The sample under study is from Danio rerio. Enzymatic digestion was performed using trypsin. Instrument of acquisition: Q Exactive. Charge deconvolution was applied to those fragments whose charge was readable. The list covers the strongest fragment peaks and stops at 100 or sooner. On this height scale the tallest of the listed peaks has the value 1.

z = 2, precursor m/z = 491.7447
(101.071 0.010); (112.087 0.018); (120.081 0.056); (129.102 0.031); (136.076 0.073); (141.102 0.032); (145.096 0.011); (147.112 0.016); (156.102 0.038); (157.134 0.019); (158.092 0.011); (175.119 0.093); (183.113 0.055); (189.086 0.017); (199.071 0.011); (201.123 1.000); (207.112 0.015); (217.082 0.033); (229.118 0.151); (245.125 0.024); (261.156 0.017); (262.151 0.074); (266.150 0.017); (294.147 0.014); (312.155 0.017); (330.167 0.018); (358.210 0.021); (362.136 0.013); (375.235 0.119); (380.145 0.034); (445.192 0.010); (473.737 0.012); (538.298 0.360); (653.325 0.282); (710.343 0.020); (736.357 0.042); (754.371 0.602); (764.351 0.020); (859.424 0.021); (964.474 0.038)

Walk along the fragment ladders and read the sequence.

With a charge of 2+, the precursor at m/z 491.7447 amounts to 981.475 Da as a neutral molecule.

y series, C-terminal residue first, counted from water plus a proton (19.018):
y1 175.119: +156.101 = R
y2 262.151: +87.032 = S
y3 375.235: +113.084 = L/I
y4 538.298: +163.063 = Y
y5 653.325: +115.027 = D
y6 754.371: +101.046 = T
The gap from the last y ion to the whole peptide (MH+) is 228.11, which corresponds to possibly D + L/I, or E + V, or M + P

b series, read from the N-terminus, beginning at a proton (1.007):
b2 229.118: +228.111 = possibly D + L/I, or E + V, or M + P
b3 330.167: +101.049 = T
b4 445.192: +115.025 = D

Result: (228.111 Da)TDYLSR, incomplete where a mass is shown. L = Leu or Ile.

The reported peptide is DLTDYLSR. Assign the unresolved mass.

- DL: calculated 228.111, observed 228.111
Total: 981.477 Da calculated, 981.475 Da from the precursor.

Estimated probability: 0.99
Interpreted peaks: 175.119: y1; 262.151: y2; 375.235: y3; 538.298: y4; 653.325: y5; 754.371: y6; 229.118: b2; 330.167: b3; 445.192: b4; 158.092: y1-NH3; 245.125: y2-NH3; 358.210: y3-NH3; 736.357: y6-H2O; 312.155: b3-H2O; 201.123: a2; 189.086: internal-TD-CO; 199.071: internal-TD-H2O; 217.082: internal-TD; 362.136: internal-TDY-H2O; 380.145: internal-TDY; 112.087: R-NH3 immonium; 136.076: Y immonium